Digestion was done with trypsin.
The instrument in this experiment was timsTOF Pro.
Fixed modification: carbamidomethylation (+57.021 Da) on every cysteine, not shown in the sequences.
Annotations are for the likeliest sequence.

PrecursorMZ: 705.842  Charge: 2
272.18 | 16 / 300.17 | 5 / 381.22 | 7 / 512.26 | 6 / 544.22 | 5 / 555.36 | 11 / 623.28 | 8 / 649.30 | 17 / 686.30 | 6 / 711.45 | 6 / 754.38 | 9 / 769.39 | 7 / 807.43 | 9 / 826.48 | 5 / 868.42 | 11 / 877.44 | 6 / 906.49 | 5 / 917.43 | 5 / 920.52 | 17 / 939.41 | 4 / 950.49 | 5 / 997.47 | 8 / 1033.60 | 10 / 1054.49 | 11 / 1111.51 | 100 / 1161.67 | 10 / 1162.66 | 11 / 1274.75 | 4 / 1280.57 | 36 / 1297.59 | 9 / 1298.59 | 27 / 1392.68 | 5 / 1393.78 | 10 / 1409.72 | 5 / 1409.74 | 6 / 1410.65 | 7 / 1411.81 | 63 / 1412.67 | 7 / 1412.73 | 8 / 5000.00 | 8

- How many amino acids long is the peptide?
  12 residues long.

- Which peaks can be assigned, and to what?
  y3 +SFK	381.22
y4 +M	512.26
y6 +LE	754.38
y7 +N	868.42
y8 +E	997.47
y9 +G	1054.49
y10 +G	1111.51
y11 +W	1297.59
y11++	649.30
b2 +IW	300.17
y5-H2O	623.28
y11-NH3	1280.57
a2	272.18

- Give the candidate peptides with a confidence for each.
  IWGGENLEMSFK, probability 99%

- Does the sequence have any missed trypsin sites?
  No missed sites.